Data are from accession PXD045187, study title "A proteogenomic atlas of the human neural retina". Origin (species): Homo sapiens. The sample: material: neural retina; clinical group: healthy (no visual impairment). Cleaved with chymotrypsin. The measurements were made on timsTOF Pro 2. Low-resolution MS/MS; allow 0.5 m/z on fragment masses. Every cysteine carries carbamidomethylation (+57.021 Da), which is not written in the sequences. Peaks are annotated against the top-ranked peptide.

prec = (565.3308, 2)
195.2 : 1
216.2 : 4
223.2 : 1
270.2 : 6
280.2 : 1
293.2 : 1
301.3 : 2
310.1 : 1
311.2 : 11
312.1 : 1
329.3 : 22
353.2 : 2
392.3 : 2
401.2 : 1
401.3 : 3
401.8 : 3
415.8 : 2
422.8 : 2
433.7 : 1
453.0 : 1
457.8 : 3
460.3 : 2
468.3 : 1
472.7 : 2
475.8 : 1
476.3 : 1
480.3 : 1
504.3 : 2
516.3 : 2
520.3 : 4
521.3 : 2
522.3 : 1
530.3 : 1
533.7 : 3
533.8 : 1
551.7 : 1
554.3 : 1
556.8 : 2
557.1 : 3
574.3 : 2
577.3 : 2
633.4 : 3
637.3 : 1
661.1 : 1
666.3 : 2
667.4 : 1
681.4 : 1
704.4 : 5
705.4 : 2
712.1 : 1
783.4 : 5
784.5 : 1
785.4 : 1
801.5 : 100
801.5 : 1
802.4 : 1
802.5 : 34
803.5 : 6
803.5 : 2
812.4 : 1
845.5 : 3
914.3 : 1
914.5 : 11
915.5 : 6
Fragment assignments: 216.2 (b2), 311.2 (b3-H2O), 329.3 (b3), 401.3 (y8^2+), 457.8 (y9^2+), 520.3 (y5), 633.4 (y6), 704.4 (y7), 705.4 (y7 isotope), 783.4 (y8-H2O), 801.5 (y8), 914.5 (y9), 915.5 (y9 isotope)
Interpretation: SKIPALQGSTK [0.98]
PTMs: none; Mass error: -2.9 ppm; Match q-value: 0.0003; From protein: Isoform 4 of Microtubule-associated protein 2 (MAP2, P11137-4); Stretches of unproven order: S1-K2, Q7-K11